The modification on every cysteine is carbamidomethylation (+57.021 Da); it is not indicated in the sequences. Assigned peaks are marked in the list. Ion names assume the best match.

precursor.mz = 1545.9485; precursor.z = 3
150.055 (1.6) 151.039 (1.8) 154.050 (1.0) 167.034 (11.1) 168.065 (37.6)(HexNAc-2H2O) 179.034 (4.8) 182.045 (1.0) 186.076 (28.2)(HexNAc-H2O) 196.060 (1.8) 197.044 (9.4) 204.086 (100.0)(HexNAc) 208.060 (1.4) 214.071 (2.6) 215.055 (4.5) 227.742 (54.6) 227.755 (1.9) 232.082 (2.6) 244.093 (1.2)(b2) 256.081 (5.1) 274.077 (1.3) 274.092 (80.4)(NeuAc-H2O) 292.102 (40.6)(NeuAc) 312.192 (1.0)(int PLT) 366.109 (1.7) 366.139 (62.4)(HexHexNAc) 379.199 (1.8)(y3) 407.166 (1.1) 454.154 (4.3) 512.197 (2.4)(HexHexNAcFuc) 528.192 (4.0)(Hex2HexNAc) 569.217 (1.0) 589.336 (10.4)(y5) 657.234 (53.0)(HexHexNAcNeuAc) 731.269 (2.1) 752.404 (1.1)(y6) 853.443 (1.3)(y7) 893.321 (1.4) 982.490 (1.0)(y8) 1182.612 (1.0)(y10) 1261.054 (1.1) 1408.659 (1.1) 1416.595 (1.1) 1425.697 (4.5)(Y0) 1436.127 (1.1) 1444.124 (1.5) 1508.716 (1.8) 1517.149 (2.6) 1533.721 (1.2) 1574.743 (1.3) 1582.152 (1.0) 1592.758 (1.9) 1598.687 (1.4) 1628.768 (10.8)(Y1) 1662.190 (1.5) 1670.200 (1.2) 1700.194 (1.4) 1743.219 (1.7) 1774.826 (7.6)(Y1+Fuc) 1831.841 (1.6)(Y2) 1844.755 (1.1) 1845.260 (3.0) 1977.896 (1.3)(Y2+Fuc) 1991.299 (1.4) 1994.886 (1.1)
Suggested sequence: N[Glycan:HexNAc6Hex6Fuc1NeuAc3]ESLETYPLTMK (90%)
Mods: an N-glycan of composition HexNAc6Hex6Fuc1NeuAc3 on N1
Chemical formula: C185H299N23O110S
Monoisotopic mass: 4634.8231 Da
Error: +0.1 ppm
Share of listed intensity explained: 75%
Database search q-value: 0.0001
Measured neutral mass: 4634.824 Da

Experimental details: The protease used was trypsin. Fragmentation = HCD.